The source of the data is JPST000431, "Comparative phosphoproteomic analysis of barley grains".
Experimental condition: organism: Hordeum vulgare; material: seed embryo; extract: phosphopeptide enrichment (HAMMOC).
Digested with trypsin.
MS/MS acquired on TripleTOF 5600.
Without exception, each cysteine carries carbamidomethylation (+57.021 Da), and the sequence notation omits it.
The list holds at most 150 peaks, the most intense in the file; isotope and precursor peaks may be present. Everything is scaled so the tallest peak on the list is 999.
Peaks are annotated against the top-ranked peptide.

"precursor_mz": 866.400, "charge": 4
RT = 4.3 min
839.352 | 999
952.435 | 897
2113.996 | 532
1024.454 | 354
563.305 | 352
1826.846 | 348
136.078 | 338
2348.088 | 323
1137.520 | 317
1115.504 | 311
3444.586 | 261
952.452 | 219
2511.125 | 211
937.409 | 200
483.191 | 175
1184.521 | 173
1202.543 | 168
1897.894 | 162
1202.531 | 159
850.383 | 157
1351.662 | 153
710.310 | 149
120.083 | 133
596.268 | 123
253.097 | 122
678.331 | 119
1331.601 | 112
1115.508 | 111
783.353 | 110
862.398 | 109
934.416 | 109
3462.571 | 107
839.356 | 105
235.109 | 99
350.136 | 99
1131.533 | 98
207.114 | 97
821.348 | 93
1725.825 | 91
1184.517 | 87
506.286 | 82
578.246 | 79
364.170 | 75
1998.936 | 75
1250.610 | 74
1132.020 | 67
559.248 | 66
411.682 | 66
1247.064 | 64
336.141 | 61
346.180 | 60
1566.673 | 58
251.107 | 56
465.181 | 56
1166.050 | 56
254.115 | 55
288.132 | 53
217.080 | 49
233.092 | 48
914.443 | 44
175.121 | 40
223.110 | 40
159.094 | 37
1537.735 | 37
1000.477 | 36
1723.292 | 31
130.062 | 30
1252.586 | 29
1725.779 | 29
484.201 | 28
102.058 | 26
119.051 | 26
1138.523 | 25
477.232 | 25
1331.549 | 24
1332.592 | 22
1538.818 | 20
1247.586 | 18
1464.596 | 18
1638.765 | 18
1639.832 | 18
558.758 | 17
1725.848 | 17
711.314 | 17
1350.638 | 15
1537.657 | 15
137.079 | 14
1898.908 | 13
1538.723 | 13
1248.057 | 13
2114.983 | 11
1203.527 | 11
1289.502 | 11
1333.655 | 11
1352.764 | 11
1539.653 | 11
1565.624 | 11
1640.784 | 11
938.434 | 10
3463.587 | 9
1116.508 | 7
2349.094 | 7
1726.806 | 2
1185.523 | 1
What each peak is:
ion	m/z
y1 +R	175.121
y4 +PPH	506.286
y5 +G	563.305
y6 +D	678.331
y8 +GD	850.383
y9 +S	937.409
y10 +S	1024.454
y11 +L	1137.520
y12 +L	1250.610
y13 +T	1351.662
y14 +W	1537.735
y15 +T	1638.765
y16 +S	1725.825
y17 +T	1826.846
y18 +A	1897.894
y19 +T	1998.936
y20 +D	2113.996
y22 +SF	2348.088
y23 +Y	2511.125
b2 +DH	253.097
b4 +TE	483.191
b5 +L	596.268
b6 +N	710.310
b7 +E	839.352
b8 +L	952.435
b9 +Y	1115.504
b10 +S	1202.531
b13++ +FDT	783.353
y13-H2O	1333.655
y22-NH3++	1166.050
y23-H2O++	1247.064
y23-NH3++	1247.586
b4-H2O	465.181
b4-H2O++	233.092
b5-H2O	578.246
b7-H2O	821.348
b8-H2O	934.416
b10-H2O	1184.521
b11-H2O	1331.601
precursor	3462.571
int(SF-CO)	207.114
int(DT)	217.080
int(SF)	235.109
int(TW)	288.132
int(SFD)	350.136
imm F	120.083
imm Y	136.078
imm W	159.094
b6 isotope	711.314
b9 isotope	1116.508
y11 isotope	1138.523
b10-H2O isotope	1185.523
b10 isotope	1203.527
y18 isotope	1898.908
y20 isotope	2114.983
y22 isotope	2349.094
precursor isotope	3463.587
Hits:
1. DHTELNELYSFDTATSTWTLLSSGDDGPPHR, probability 0.95
Monoisotopic mass: 3461.5648 Da
Share of listed intensity explained: 79%
Backbone bonds with an ion: 25 of 30
Residues whose order the peaks leave open: D1-H2, T3-E4, G24-D25, P28-H30